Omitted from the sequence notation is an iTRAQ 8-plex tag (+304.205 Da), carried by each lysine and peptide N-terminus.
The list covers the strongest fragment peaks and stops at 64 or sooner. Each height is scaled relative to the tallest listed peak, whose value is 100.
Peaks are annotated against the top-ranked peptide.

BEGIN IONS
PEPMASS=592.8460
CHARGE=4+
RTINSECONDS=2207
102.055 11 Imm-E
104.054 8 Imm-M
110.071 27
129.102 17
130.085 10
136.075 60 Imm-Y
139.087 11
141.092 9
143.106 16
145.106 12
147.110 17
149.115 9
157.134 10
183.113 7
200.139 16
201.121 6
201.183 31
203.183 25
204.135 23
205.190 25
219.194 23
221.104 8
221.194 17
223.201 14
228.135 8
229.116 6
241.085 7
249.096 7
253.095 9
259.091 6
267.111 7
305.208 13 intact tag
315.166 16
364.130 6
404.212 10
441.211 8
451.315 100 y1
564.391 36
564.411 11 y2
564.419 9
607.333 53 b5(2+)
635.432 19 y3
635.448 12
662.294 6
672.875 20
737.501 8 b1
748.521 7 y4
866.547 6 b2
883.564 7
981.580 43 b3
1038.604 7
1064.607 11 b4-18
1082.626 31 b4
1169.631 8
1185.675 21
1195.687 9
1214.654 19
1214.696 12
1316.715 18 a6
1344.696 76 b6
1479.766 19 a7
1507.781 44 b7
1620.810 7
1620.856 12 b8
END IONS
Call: KEDTMMYLLALK
Reliability: 99%
Competing matches: none in contention
PTMs: only the fixed ones
Formula: C86[13C]21H182N23[15N]3O28S2
Calculated monoisotopic mass: 2367.3674 Da
Matched intensity: 48%
Bonds covered: 11 of 11
Source protein: Microsomal triglyceride transfer protein large subunit (MTTP, A0ABI7ZNJ9)
Location: 467-478

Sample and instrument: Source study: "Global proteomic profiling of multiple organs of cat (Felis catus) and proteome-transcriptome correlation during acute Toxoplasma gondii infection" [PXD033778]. The biological material was derived from Felis catus. Sample conditions: time: 7 days post-infection. enzyme=trypsin. Acquired on TripleTOF 5600.